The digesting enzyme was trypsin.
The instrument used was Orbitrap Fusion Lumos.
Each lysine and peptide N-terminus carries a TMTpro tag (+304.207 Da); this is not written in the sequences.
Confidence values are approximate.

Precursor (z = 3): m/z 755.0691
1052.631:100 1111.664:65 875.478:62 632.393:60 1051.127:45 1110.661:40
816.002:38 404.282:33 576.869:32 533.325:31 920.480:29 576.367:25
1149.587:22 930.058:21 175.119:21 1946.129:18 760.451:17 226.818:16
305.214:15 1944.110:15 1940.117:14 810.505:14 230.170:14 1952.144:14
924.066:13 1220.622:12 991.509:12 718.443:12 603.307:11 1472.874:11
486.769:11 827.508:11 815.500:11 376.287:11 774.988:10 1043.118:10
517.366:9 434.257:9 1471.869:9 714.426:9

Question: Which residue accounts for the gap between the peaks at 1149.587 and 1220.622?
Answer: Difference 71.035, in line with alanine (A) (residue mass 71.037).

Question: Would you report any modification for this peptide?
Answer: The answer is no.

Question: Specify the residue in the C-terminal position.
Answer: R = arginine.

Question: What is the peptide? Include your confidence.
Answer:
* EVVQDPAAGTAGFLIEADR: 0.99

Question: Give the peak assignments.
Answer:
y1 175.119
y5 603.307
y8 920.480
y9 991.509
y11 1149.587
y12 1220.622
b1 434.257
b2 533.325
b3 632.393
b4 760.451
b5 875.478
intact tag 305.214